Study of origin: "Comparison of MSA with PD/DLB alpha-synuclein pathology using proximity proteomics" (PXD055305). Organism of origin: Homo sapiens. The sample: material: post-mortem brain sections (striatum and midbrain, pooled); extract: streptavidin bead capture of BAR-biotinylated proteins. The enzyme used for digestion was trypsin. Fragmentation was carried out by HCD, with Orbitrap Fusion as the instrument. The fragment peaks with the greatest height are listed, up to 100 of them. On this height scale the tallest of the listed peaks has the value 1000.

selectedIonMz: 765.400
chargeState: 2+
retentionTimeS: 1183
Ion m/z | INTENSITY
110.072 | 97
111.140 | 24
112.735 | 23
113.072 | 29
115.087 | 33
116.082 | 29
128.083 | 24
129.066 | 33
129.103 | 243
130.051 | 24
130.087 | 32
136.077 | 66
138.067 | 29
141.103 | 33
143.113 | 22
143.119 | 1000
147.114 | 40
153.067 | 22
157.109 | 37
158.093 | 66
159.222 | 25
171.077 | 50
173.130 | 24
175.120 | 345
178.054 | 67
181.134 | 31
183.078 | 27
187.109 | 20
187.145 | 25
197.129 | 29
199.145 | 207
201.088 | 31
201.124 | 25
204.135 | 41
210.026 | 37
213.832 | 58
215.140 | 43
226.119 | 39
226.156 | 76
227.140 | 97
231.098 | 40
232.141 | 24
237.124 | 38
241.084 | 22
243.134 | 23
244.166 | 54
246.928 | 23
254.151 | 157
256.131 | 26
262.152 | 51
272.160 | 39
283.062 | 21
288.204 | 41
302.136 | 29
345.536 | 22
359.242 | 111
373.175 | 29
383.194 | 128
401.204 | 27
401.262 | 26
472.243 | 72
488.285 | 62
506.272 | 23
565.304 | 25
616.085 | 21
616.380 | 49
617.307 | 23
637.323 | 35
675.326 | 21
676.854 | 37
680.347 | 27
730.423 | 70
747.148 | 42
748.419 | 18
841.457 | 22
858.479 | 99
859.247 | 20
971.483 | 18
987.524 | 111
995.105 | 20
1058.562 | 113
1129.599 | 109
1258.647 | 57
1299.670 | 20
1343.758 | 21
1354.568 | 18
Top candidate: (cam)-LTEAAEQNKEAIR
Probability: 90%
Close rivals: nothing close
Modifications: carbamidomethylation on the N-terminus; Calculated monoisotopic mass: 1528.7845 Da; Intensity explained: 56%; From protein: Neurofilament medium polypeptide (NEFM, P07197); Location: 299-311; Taxon: Homo sapiens
What each peak is:
mz,ion
143.119,a_1
175.120,y_1
254.151,b_2-H2O
383.194,b_3-H2O
1058.562,y_9
359.242,y_3
987.524,y_8
1129.599,y_10
858.479,y_7
472.243,b_4
730.423,y_6
158.093,y_1-NH3
488.285,y_4
1258.647,y_11
244.166,a_2
616.380,y_5
288.204,y_2
231.098,internal TE
272.160,b_2
157.109,y_1-H2O
201.088,internal EA
373.175,internal TEAA
302.136,internal TEA
401.204,b_3
680.347,y_12²⁺
183.078,internal EA-H2O
565.304,y_10²⁺
841.457,y_7-NH3